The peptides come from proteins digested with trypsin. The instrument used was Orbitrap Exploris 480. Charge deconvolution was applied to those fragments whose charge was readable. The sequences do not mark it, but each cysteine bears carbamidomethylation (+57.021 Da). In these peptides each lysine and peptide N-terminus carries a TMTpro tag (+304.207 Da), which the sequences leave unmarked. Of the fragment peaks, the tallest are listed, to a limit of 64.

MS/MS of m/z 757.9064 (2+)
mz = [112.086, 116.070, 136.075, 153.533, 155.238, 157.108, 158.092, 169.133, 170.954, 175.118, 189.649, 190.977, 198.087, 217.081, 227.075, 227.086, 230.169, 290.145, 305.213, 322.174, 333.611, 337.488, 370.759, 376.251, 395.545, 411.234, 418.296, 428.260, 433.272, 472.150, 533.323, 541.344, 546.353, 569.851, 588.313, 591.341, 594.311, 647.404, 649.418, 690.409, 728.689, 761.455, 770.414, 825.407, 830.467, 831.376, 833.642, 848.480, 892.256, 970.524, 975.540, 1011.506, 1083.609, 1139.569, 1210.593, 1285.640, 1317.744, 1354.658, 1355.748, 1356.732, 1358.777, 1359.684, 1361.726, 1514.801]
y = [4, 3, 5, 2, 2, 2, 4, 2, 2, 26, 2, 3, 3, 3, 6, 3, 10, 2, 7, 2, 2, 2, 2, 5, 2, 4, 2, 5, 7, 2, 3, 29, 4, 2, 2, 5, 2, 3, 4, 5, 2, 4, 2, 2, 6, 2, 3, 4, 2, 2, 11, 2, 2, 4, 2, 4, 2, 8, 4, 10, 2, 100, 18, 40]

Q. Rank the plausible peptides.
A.
1. AQSVASYLTDR (very likely)

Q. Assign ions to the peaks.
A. prec = 1514.801, y1 = 175.118, tag ion = 305.213, b6-H2O = 830.467, b4 = 690.409, imm(Y) = 136.075, b3 = 591.341, b1 = 376.251, y10 = 1139.569, imm(R-NH3) = 112.086, b6 = 848.480, y1-NH3 = 158.092, y1-H2O = 157.108, y9 = 1011.506, y7 = 825.407, y2 = 290.145